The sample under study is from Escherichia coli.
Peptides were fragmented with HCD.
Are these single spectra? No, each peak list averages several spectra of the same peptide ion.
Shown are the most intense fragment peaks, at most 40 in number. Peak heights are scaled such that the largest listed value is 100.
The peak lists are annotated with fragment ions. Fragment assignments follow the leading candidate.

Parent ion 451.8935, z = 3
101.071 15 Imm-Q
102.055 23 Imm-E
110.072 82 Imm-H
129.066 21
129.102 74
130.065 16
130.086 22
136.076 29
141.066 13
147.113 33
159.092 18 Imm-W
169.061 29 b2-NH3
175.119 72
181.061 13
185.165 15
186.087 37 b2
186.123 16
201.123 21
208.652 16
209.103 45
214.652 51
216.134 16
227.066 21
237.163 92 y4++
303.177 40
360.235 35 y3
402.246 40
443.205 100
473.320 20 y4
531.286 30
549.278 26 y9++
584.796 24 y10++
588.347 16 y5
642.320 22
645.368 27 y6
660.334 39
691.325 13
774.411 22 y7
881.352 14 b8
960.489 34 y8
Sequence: GQAHWEGDIKRG, secure
Molecular formula: C58H88N20O18 | Theoretical neutral mass: 1352.6585 Da | Intensity explained: 40% | Order not fixed by the main ion series: G1-Q2, K10-G12